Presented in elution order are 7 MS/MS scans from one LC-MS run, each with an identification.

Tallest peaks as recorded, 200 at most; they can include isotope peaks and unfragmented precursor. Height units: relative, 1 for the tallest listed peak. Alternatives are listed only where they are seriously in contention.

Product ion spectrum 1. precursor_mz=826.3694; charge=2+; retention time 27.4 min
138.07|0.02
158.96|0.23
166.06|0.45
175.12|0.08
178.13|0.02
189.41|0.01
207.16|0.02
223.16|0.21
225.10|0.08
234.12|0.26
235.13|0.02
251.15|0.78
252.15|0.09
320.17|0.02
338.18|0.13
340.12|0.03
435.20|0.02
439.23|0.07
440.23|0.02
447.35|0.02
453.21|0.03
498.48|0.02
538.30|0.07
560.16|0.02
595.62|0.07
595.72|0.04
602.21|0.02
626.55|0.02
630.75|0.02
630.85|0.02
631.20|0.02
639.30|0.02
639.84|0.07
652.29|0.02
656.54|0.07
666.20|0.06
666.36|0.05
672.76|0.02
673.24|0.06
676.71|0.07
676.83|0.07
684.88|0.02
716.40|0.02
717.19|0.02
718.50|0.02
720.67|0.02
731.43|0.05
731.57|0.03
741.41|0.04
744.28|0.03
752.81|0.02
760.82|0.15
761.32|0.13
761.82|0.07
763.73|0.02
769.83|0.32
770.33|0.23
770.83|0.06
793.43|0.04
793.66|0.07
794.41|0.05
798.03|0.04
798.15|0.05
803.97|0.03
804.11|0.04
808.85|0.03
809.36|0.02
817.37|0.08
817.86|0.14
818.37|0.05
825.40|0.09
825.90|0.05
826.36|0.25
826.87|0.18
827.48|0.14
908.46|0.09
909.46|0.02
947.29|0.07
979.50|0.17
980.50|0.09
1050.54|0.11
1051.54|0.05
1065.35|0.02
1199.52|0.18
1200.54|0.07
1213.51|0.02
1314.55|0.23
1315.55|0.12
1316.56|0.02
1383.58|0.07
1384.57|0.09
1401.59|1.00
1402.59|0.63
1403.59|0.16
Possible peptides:
1) IHSDC[+45.9877]AANQQVTYR	highly likely
Protein match: Desmoglein-1 (DSG1, Q02413)
Fragment assignments:
175.12 → y1
223.16 → a2
225.10 → HS internal
251.15 → b2
252.15 → b2 isotope
320.17 → b3-H2O
338.18 → b3
340.12 → HSD internal
435.20 → b4-H2O
439.23 → y3
440.23 → y3 isotope
453.21 → b4
538.30 → y4
602.21 → b5
666.36 → y5
673.24 → b6
744.28 → b7
760.82 → y13-H2O++
761.32 → y13-H2O++ isotope
761.82 → y13-H2O++ 2nd isotope
769.83 → y13++
770.33 → y13++ isotope
770.83 → y13++ 2nd isotope
794.41 → y6
817.37 → precursor-H2O++
817.86 → precursor-NH3++
818.37 → precursor-NH3++ isotope
908.46 → y7
909.46 → y7 isotope
979.50 → y8
980.50 → y8 isotope
1050.54 → y9
1051.54 → y9 isotope
1199.52 → y10
1213.51 → b11
1314.55 → b12
1315.55 → b12 isotope
1316.56 → b12 2nd isotope
1383.58 → y12-H2O
1384.57 → y12-NH3
1401.59 → y12
1402.59 → y12 isotope
1403.59 → y12 2nd isotope

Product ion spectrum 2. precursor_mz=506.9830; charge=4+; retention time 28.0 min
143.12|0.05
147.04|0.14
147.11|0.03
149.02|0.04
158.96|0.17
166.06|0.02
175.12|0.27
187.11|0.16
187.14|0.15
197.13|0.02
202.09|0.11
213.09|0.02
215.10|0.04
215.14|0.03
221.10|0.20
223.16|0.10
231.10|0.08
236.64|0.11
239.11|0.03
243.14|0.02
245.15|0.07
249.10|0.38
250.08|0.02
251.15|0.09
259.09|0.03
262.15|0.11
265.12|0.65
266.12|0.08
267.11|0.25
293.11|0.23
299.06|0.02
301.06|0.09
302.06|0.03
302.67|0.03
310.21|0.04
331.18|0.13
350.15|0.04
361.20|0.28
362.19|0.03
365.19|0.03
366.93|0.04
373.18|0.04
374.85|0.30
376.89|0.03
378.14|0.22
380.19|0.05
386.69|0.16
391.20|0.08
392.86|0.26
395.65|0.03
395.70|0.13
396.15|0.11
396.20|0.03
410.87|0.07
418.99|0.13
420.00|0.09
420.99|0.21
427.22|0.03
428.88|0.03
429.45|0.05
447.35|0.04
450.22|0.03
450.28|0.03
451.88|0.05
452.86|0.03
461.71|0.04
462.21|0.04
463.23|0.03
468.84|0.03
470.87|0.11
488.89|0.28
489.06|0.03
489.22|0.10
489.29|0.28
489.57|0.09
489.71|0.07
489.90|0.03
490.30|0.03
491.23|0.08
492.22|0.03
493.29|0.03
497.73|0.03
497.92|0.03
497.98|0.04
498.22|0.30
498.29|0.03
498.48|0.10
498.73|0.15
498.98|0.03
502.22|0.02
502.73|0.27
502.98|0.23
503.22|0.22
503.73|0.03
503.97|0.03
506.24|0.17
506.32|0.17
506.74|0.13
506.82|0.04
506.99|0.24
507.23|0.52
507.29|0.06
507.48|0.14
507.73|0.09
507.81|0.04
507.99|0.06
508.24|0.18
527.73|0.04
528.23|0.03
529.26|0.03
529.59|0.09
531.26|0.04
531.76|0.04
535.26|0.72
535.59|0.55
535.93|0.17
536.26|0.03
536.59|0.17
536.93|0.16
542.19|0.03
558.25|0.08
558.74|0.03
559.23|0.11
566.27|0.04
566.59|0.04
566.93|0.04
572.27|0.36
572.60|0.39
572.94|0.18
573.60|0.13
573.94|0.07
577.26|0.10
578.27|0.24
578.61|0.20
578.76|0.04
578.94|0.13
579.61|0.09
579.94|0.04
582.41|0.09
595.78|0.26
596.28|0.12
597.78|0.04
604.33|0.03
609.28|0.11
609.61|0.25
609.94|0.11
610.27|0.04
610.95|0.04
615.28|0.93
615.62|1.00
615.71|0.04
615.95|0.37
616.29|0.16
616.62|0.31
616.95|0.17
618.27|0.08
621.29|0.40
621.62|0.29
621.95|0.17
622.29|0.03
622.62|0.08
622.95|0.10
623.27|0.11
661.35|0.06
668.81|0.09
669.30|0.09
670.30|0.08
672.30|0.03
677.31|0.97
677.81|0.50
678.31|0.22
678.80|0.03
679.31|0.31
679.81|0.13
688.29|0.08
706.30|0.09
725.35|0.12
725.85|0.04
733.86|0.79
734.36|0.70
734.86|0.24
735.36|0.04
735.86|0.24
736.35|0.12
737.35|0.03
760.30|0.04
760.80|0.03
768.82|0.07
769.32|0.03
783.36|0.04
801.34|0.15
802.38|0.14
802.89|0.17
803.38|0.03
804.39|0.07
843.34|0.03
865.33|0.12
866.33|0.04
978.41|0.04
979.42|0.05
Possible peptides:
1) YEEHLYERDEGDKWR	almost certain
Matched intensity: 44% | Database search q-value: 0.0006 | Protein match: Glutathione S-transferase class-mu 26 kDa isozyme (P08515) | Order not fixed by the main ion series: R8-D9
Fragment assignments:
175.12 → y1
223.16 → HL-CO internal
231.10 → EE-CO internal
236.64 → y3-NH3++
239.11 → EH-CO internal
245.15 → y3++
249.10 → EH-H2O internal
251.15 → HL internal
259.09 → EE internal
265.12 → a2
266.12 → a2 isotope
267.11 → EH internal
293.11 → b2
302.67 → y4++
331.18 → y5++
361.20 → y2
378.14 → EEH-H2O internal
380.19 → EHL internal
386.69 → y6-H2O++
395.70 → y6++
396.15 → EEH internal
396.20 → y6++ isotope
451.88 → y10+++
489.29 → y3
489.57 → y11+++
489.90 → y11+++ isotope
502.73 → precursor-NH3++++
502.98 → precursor-NH3++++ isotope
503.22 → precursor-NH3++++ 2nd isotope
531.26 → y8++
531.76 → y8++ isotope
535.26 → y12+++
535.59 → y12+++ isotope
535.93 → y12+++ 2nd isotope
536.26 → y12+++ 3rd isotope
578.27 → y13+++
595.78 → y9++
596.28 → y9++ isotope
604.33 → y4
618.27 → b9++
621.29 → y14+++
621.62 → y14+++ isotope
621.95 → y14+++ 2nd isotope
622.29 → y14+++ 3rd isotope
668.81 → y10-NH3++
672.30 → b5
677.31 → y10++
677.81 → y10++ isotope
678.31 → y10++ 2nd isotope
725.35 → y11-NH3++
725.85 → y11-NH3++ isotope
733.86 → y11++
734.36 → y11++ isotope
734.86 → y11++ 2nd isotope
735.36 → y11++ 3rd isotope
760.30 → b12-NH3++
760.80 → b12-NH3++ isotope
768.82 → b12++
769.32 → b12++ isotope
802.38 → y12++

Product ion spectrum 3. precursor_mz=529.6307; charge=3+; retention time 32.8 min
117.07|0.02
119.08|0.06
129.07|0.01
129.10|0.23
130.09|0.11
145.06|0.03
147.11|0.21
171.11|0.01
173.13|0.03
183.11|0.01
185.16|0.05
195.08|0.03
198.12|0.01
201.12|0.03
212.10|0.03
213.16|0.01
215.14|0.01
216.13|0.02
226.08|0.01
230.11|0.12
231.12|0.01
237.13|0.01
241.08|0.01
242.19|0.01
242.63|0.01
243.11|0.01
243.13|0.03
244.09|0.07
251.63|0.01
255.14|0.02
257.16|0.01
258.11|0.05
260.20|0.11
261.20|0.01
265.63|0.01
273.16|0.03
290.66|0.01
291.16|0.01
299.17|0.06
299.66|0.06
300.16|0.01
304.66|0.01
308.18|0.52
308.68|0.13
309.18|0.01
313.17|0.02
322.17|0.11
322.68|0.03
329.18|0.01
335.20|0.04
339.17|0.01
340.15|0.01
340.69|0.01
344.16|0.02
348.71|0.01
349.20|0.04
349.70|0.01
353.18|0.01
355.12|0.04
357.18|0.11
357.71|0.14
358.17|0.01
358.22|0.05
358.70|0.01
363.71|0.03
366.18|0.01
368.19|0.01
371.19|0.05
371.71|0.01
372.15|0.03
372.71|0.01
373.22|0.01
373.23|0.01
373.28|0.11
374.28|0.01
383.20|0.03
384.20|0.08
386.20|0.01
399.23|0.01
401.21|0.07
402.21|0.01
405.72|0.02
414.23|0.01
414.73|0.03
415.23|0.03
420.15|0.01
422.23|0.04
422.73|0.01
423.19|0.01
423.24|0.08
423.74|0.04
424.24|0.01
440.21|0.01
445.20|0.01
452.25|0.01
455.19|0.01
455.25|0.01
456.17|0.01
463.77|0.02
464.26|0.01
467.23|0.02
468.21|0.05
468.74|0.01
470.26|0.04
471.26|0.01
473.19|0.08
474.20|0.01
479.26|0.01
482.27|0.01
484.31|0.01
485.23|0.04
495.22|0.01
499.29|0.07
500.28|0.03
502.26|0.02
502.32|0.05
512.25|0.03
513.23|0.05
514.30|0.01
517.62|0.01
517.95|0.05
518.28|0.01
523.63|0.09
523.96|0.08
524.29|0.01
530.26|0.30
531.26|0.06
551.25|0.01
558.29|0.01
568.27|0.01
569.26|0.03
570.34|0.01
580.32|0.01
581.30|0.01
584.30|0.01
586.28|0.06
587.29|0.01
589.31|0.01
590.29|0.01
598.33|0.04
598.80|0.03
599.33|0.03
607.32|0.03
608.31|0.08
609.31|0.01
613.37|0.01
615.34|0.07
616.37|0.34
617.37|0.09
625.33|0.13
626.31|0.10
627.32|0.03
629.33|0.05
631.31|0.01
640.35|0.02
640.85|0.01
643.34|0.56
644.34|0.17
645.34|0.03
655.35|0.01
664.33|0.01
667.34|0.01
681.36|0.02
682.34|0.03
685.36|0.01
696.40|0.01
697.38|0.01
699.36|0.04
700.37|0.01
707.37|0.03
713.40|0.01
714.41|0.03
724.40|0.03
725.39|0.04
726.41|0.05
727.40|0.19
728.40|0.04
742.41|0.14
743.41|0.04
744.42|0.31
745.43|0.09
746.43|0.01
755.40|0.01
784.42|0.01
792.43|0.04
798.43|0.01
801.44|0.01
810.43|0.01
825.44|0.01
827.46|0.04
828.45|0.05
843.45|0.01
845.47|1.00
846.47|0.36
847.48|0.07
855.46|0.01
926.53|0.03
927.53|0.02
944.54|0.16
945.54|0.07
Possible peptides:
1) KENKELTLENQIK	highly likely
Matched intensity: 39% | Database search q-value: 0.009 | Protein match: Probable JmjC domain-containing histone demethylation protein 2C (JMJD1C, Q15652) | Order not fixed by the main ion series: K1-E5, L8-Q11
Fragment assignments:
129.10 → y1-H2O
130.09 → y1-NH3
147.11 → y1
242.19 → y2-H2O
260.20 → y2
261.20 → y2 isotope
339.17 → LEN-H2O internal
357.18 → LEN internal
363.71 → y6-H2O++
371.71 → b6++
372.15 → ENQ internal
414.23 → y7-H2O++
414.73 → y7-NH3++
415.23 → y7-NH3++ isotope
422.23 → b7++
422.73 → b7++ isotope
423.24 → y7++
423.74 → y7++ isotope
424.24 → y7++ 2nd isotope
470.26 → b8-NH3++
482.27 → b4-H2O
485.23 → LENQ internal
523.63 → precursor-H2O+++
523.96 → precursor-H2O+++ isotope
524.29 → precursor-H2O+++ 2nd isotope
629.33 → b5
724.40 → b6-H2O
725.39 → b6-NH3
726.41 → y6-H2O
727.40 → y6-NH3
728.40 → y6-NH3 isotope
742.41 → b6
743.41 → b6 isotope
744.42 → y6
745.43 → y6 isotope
746.43 → y6 2nd isotope
825.44 → b7-H2O
827.46 → y7-H2O
828.45 → y7-NH3
843.45 → b7
845.47 → y7
846.47 → y7 isotope
847.48 → y7 2nd isotope

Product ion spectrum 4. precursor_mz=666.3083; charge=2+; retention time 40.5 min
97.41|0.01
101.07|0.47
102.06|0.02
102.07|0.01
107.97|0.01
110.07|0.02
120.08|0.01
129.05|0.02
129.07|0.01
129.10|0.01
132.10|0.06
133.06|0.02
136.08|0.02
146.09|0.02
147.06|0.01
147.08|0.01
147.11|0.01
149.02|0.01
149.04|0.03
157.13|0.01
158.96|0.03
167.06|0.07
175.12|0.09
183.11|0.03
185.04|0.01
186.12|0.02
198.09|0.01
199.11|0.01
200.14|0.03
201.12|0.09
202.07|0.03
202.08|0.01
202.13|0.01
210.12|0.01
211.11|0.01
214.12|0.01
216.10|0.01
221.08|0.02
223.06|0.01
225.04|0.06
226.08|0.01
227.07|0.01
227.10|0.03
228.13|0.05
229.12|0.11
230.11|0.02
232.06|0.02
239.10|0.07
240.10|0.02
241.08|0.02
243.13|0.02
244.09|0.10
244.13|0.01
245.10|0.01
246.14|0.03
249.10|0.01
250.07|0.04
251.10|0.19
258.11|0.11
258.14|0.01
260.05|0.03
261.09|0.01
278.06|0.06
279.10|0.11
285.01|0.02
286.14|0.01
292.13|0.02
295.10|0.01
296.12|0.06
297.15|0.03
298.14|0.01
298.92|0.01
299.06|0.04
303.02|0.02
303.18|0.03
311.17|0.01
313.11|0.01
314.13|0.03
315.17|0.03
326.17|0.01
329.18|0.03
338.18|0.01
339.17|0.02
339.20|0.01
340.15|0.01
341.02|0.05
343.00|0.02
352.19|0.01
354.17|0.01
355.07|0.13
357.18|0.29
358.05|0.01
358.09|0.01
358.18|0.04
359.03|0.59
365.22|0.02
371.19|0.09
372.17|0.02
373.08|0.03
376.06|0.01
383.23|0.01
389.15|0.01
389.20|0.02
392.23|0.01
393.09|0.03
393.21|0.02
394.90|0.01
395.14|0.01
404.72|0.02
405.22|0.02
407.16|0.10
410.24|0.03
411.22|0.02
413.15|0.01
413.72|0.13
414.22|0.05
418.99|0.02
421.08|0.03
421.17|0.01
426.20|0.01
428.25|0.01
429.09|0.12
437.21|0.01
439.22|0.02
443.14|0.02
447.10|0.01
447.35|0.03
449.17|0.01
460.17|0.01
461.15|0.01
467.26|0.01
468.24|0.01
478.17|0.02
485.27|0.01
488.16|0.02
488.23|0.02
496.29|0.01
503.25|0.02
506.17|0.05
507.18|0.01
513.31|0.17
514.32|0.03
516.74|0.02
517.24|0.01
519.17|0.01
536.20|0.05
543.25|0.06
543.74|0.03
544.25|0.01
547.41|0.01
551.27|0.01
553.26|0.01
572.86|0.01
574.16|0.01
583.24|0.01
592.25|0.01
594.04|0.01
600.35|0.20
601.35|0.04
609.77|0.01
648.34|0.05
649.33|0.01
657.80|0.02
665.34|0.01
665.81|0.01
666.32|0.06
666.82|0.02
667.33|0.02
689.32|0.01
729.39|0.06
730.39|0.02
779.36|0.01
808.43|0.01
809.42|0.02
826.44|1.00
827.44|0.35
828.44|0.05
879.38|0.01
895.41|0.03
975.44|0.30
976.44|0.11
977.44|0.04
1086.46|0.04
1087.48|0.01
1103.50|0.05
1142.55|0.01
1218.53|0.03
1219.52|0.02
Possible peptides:
1) LDQC[+45.9877]PESPLQR	highly likely
Protein match: Keratinocyte proline-rich protein (KPRP, Q5T749)
Fragment assignments:
101.07 → Q immonium
102.06 → E immonium
102.07 → Q immonium isotope
175.12 → y1
199.11 → PE-CO internal
201.12 → a2
202.13 → a2 isotope
211.11 → b2-H2O
216.10 → DQ-CO internal
227.10 → PE internal
229.12 → b2
244.09 → DQ internal
245.10 → DQ internal isotope
250.07 → QC[+45.9877]-CO internal
278.06 → QC[+45.9877] internal
296.12 → PES-H2O internal
303.18 → y2
314.13 → PES internal
329.18 → a3
339.17 → b3-H2O
339.20 → PLQ internal
340.15 → b3-NH3
357.18 → b3
358.18 → b3 isotope
393.09 → DQC[+45.9877] internal
404.72 → y7-H2O++
405.22 → y7-H2O++ isotope
413.72 → y7++
414.22 → y7++ isotope
478.17 → a4
488.16 → b4-H2O
488.23 → y8++
496.29 → y4-NH3
506.17 → b4
507.18 → b4 isotope
513.31 → y4
514.32 → y4 isotope
543.25 → y9-H2O++
543.74 → y9-H2O++ isotope
544.25 → y9-H2O++ 2nd isotope
600.35 → y5
601.35 → y5 isotope
609.77 → y10++
729.39 → y6
730.39 → y6 isotope
808.43 → y7-H2O
809.42 → y7-NH3
826.44 → y7
827.44 → y7 isotope
828.44 → y7 2nd isotope
975.44 → y8
976.44 → y8 isotope
977.44 → y8 2nd isotope
1086.46 → y9-NH3
1103.50 → y9
1218.53 → y10
1219.52 → y10 isotope

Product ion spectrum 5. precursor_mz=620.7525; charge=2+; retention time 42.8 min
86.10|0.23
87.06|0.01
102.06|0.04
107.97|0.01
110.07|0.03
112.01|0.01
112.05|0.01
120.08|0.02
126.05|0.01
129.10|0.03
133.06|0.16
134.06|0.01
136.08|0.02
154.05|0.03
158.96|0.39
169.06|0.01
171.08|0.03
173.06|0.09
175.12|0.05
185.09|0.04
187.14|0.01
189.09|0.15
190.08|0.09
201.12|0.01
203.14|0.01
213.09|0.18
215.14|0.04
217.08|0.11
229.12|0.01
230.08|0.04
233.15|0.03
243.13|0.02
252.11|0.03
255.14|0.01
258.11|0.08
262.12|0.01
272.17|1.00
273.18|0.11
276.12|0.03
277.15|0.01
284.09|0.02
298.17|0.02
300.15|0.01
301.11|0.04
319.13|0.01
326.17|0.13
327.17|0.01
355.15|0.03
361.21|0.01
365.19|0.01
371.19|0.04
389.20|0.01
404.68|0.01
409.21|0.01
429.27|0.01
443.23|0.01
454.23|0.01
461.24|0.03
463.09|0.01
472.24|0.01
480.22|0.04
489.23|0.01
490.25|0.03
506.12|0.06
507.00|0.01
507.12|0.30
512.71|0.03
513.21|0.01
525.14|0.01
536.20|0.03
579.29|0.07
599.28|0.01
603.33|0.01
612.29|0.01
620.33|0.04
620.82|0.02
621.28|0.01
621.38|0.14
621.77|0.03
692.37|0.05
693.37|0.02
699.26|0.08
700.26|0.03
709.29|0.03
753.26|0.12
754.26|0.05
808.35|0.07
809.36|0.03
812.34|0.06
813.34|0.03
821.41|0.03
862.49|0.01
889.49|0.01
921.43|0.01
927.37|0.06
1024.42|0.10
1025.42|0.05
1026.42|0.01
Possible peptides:
1) SEPDLYC[+45.9877]DPR	highly likely
Protein match: Plakophilin-1 (PKP1, Q13835)
Fragment assignments:
86.10 → L/I immonium
102.06 → E immonium
136.08 → Y immonium
175.12 → y1
185.09 → PD-CO internal
189.09 → a2
201.12 → DL-CO internal
213.09 → PD internal
217.08 → b2
229.12 → DL internal
255.14 → y2-NH3
272.17 → y2
273.18 → y2 isotope
277.15 → LY internal
326.17 → PDL internal
327.17 → PDL internal isotope
489.23 → PDLY internal
512.71 → y8++
513.21 → y8++ isotope
536.20 → y4
699.26 → y5
700.26 → y5 isotope
753.26 → PDLYC[+45.9877]D internal
754.26 → PDLYC[+45.9877]D internal isotope
812.34 → y6
813.34 → y6 isotope
927.37 → y7
1024.42 → y8
1025.42 → y8 isotope
1026.42 → y8 2nd isotope

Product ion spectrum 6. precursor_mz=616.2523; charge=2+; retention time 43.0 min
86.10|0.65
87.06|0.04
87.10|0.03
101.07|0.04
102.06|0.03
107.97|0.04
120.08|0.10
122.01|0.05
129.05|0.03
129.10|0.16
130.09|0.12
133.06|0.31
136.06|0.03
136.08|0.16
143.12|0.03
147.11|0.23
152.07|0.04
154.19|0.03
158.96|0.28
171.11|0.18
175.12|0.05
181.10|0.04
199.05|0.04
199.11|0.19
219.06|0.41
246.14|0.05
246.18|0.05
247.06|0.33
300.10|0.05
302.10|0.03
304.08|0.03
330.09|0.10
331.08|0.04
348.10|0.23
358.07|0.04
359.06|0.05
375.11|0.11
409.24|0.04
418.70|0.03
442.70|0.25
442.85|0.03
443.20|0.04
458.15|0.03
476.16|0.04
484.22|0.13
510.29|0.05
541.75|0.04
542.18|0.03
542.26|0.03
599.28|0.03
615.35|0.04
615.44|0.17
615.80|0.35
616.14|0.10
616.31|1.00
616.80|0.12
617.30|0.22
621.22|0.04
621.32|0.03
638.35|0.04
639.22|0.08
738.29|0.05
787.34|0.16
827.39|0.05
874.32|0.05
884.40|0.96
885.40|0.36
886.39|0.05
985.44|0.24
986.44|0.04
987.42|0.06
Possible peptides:
1) C[+45.9877]PTPC[+45.9877]QTYVK	highly likely
Protein match: Protein KPLCE (KPLCE, Q5T750)
Fragment assignments:
101.07 → Q immonium
122.01 → a1
129.10 → y1-H2O
130.09 → y1-NH3
136.08 → Y immonium
147.11 → y1
171.11 → PT-CO internal
181.10 → PT-H2O internal
199.11 → PT internal
219.06 → a2
246.18 → y2
247.06 → b2
330.09 → b3-H2O
348.10 → b3
375.11 → PC[+45.9877]Q internal
409.24 → y3
442.70 → y7++
443.20 → y7++ isotope
476.16 → TPC[+45.9877]Q internal
484.22 → y8-H2O++
510.29 → y4
541.75 → y9++
542.18 → C[+45.9877]QTY internal
542.26 → y9++ isotope
621.32 → y5-NH3
638.35 → y5
639.22 → PC[+45.9877]QTY internal
738.29 → PC[+45.9877]QTYV internal
787.34 → y6
884.40 → y7
885.40 → y7 isotope
985.44 → y8
986.44 → y8 isotope

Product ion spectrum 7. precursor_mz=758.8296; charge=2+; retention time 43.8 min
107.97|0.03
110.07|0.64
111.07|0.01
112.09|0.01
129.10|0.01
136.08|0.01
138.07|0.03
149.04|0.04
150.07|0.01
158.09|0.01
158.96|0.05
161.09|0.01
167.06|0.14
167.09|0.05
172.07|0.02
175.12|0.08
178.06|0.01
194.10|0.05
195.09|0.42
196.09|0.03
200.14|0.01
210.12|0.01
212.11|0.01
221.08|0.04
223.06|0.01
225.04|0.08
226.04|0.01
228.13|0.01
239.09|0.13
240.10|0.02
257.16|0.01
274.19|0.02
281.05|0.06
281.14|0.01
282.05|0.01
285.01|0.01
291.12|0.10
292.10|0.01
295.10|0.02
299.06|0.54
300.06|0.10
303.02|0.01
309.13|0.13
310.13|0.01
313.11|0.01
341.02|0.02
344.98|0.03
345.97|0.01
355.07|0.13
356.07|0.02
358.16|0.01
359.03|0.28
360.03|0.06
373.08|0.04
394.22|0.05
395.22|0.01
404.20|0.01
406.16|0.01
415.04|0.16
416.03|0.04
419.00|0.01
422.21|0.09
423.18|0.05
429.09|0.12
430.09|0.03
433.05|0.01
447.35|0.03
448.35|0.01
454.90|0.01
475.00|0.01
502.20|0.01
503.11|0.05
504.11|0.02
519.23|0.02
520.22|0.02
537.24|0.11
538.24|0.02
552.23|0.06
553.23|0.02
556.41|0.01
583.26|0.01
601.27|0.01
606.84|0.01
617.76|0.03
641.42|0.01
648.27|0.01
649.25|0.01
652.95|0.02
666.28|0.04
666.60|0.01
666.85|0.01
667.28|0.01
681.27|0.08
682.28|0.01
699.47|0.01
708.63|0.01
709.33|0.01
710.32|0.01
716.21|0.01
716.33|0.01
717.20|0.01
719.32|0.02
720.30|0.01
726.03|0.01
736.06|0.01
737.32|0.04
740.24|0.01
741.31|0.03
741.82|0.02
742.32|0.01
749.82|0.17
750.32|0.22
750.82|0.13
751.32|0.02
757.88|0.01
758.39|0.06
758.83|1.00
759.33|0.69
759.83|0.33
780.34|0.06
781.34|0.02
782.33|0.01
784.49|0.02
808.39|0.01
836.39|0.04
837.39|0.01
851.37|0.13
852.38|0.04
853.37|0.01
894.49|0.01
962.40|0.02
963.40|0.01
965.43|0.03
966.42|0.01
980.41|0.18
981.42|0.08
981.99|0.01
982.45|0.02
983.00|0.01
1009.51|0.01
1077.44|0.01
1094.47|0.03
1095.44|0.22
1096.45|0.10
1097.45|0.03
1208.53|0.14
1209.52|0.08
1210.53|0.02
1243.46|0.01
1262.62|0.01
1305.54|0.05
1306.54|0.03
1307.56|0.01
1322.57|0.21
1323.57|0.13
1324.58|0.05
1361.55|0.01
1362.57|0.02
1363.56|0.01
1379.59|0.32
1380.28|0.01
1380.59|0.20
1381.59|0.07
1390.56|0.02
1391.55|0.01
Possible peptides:
1) HGNLDEAVEEC[+45.9877]VR	highly likely
Protein match: E3 ubiquitin-protein ligase RNF31 (RNF31, Q96EP0)
Fragment assignments:
110.07 → H immonium
111.07 → H immonium isotope
112.09 → R-NH3 immonium
158.09 → y1-NH3
167.09 → a2
172.07 → GN internal
175.12 → y1
195.09 → b2
196.09 → b2 isotope
200.14 → NL-CO internal
228.13 → NL internal
257.16 → y2-NH3
274.19 → y2
281.14 → a3
291.12 → b3-H2O
292.10 → b3-NH3
309.13 → b3
310.13 → b3 isotope
358.16 → LDE internal
394.22 → a4
395.22 → a4 isotope
404.20 → b4-H2O
406.16 → y3-NH3
422.21 → b4
519.23 → b5-H2O
520.22 → b5-NH3
537.24 → b5
538.24 → b5 isotope
552.23 → y4
553.23 → y4 isotope
648.27 → b6-H2O
649.25 → b6-NH3
666.28 → b6
681.27 → y5
682.28 → y5 isotope
709.33 → a7
720.30 → b7-NH3
737.32 → b7
749.82 → precursor-H2O++
750.32 → precursor-NH3++
750.82 → precursor-NH3++ isotope
751.32 → precursor-NH3++ 2nd isotope
758.83 → precursor++
759.33 → precursor++ isotope
759.83 → precursor++ 2nd isotope
780.34 → y6
781.34 → y6 isotope
808.39 → a8
836.39 → b8
837.39 → b8 isotope
851.37 → y7
852.38 → y7 isotope
962.40 → y8-H2O
963.40 → y8-H2O isotope
965.43 → b9
980.41 → y8
981.42 → y8 isotope
1077.44 → b10-NH3
1094.47 → b10
1095.44 → y9
1096.45 → y9 isotope
1097.45 → y9 2nd isotope
1208.53 → y10
1209.52 → y10 isotope
1210.53 → y10 2nd isotope
1243.46 → b11
1305.54 → y11-NH3
1306.54 → y11-NH3 isotope
1322.57 → y11
1323.57 → y11 isotope
1324.58 → y11 2nd isotope
1362.57 → y12-NH3
1363.56 → y12-NH3 isotope
1379.59 → y12
1380.59 → y12 isotope
1381.59 → y12 2nd isotope

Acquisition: The sample is from Homo sapiens. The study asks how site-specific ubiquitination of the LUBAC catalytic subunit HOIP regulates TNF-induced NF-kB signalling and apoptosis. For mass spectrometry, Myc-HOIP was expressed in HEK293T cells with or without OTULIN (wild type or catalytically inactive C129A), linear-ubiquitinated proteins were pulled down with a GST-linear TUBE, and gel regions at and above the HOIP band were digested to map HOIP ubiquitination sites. Conditions of this sample: strain: HEK293T; material: cells; extract: GST-linear TUBE pulldown, in-gel tryptic digest. Proteolysis: trypsin. Acquisition: HCD on Q Exactive.